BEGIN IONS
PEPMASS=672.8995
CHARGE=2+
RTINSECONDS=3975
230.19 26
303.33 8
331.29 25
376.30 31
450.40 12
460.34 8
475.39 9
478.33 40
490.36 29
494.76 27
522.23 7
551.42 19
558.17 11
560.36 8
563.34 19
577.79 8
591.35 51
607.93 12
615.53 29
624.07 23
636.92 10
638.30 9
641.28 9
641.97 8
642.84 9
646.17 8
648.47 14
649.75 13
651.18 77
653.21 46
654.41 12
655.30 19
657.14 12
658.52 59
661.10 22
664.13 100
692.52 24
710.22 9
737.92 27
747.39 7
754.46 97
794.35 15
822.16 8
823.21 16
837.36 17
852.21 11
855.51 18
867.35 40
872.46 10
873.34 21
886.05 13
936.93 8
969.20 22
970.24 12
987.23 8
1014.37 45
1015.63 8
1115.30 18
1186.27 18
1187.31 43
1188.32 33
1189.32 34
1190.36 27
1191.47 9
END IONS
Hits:
1. [+229.1629]-TFITYNK[+229.1629] (99%)
Monoisotopic mass: 1343.7855 Da | Precursor error: -0.8 ppm | Backbone bonds with an ion: 6 of 6 | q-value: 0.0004 | Protein match: VPS10 domain-containing receptor SorCS1 (SORCS1, Q8WY21) | Protein positions: 491-497 | Observed mass: 1343.784 Da
Ion assignments:
376.30 → y1
490.36 → y2
653.21 → y3
754.46 → y4
867.35 → y5
1014.37 → y6
331.29 → b1
478.33 → b2
591.35 → b3
692.52 → b4
855.51 → b5
460.34 → b2-H2O
837.36 → b5-H2O
303.33 → a1
450.40 → a2
563.34 → a3
664.13 → precursor-H2O^2
654.41 → y3 isotope

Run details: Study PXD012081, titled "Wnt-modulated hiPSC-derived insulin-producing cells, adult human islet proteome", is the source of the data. Sample: Homo sapiens. Protein cleavage by trypsin. Spectra from Orbitrap Fusion, fragmentation method CID. Expect fragment mass errors of up to 0.5 m/z.